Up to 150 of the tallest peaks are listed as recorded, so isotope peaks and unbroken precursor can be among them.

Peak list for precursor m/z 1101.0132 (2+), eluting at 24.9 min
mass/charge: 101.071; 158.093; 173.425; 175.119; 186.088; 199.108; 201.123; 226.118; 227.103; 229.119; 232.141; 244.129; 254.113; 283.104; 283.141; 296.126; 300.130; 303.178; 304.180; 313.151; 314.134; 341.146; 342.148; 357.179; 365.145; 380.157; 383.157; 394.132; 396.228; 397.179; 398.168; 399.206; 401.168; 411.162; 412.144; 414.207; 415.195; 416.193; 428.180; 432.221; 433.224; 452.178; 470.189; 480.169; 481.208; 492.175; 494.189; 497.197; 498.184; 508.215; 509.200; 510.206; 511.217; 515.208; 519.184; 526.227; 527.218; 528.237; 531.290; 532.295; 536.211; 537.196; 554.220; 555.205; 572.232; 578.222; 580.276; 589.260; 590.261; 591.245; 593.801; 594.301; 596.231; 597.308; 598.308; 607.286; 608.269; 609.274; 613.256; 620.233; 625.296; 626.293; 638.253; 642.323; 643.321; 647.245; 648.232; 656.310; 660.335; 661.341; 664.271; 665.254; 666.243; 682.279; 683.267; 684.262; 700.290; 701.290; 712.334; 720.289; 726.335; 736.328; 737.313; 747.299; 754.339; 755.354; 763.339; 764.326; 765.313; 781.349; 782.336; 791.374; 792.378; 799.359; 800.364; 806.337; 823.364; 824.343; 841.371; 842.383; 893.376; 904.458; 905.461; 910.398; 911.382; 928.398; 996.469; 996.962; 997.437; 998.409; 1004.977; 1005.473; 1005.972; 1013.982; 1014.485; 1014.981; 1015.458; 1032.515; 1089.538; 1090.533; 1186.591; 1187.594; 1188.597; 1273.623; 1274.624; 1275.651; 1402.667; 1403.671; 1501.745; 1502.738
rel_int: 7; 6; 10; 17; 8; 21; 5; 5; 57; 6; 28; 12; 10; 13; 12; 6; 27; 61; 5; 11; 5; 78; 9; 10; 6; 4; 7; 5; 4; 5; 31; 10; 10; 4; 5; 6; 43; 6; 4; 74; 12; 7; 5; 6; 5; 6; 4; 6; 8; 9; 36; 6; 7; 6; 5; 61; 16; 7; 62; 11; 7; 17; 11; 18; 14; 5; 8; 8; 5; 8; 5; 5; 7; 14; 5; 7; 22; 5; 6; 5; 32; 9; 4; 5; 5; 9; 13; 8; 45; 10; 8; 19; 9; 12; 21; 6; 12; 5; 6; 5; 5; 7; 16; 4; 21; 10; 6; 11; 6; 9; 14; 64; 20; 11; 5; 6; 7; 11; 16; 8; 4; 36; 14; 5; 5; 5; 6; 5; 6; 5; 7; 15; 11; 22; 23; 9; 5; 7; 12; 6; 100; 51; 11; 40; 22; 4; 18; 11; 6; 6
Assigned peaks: 175.12 [y1] | 232.14 [y2] | 303.18 [y3] | 432.22 [y4] | 531.29 [y5] | 660.34 [y6] | 791.37 [y7] | 904.46 [y8] | 1032.52 [y9] | 1089.54 [y10] | 1186.59 [y11] | 593.80 [y11^2] | 1273.62 [y12] | 1402.67 [y13] | 1501.75 [y14] | 1013.98 [y19^2] | 401.17 [b4] | 515.21 [b5] | 572.23 [b6] | 700.29 [b7] | 799.36 [b8] | 928.40 [b9] | 158.09 [y1-17] | 414.21 [y4-18] | 415.20 [y4-17] | 642.32 [y6-18] | 1004.98 [y19-18^2] | 1005.47 [y19-17^2] | 254.11 [b3-18] | 383.16 [b4-18] | 497.20 [b5-18] | 498.18 [b5-17] | 554.22 [b6-18] | 555.21 [b6-17] | 682.28 [b7-18] | 683.27 [b7-17] | 781.35 [b8-18] | 782.34 [b8-17] | 910.40 [b9-18] | 911.38 [b9-17] | 998.41 [b10-17] | 244.13 [a3] | 186.09 [int. GQ] | 199.11 [int. PE-28] | 201.12 [int. VE-28] | 227.10 [int. PE] | 229.12 [int. VE] | 283.14 [int. PGQ] | 296.13 [int. SPE-18] | 300.13 [int. NGQ] | 314.13 [int. SPE] | 341.15 [int. PEN] | 357.18 [int. QVE] | 396.23 [int. PGQI] | 398.17 [int. PENG] | 428.18 [int. SPEN] | 526.23 [int. PENGQ] | 625.30 [int. PENGQV] | 656.31 [int. PGQIME] | 101.07 [Q immonium] | 304.18 [y3 M+1] | 342.15 [int. PEN M+1] | 433.22 [y4 M+1] | 532.30 [y5 M+1] | 594.30 [y11^2 M+1] | 661.34 [y6 M+1] | 701.29 [b7 M+1] | 792.38 [y7 M+1] | 800.36 [b8 M+1] | 905.46 [y8 M+1] | 1005.97 [y19-17^2 M+1] | 1014.49 [y19^2 M+1] | 1014.98 [y19^2 M+2] | 1090.53 [y10 M+1] | 1187.59 [y11 M+1] | 1188.60 [y11 M+2] | 1274.62 [y12 M+1] | 1403.67 [y13 M+1] | 1502.74 [y14 M+1]
Top hit: SSPENGQVESPGQIMEVEAGR
Match confidence: 99%
Modifications: none
Formula: C89H145N27O36S
Monoisotopic mass: 2200.0066 Da
Mass error: +2.4 ppm
Explained intensity: 72%
Cleavages seen: 18 of 20
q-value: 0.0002
Residues the ladder does not order: P3-E4

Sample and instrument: Sampled organism(s): Arabidopsis thaliana. Experimental condition: strain: T87 cell line; material: cultured cells; genotype: stably expressing 3xFLAG-10xHis-NRPE1 and GFP; extract: anti-FLAG affinity purified Pol V complex; medium: JPL3 medium. The proteins underwent trypsin digestion. MS/MS on Q Exactive, fragmentation by HCD.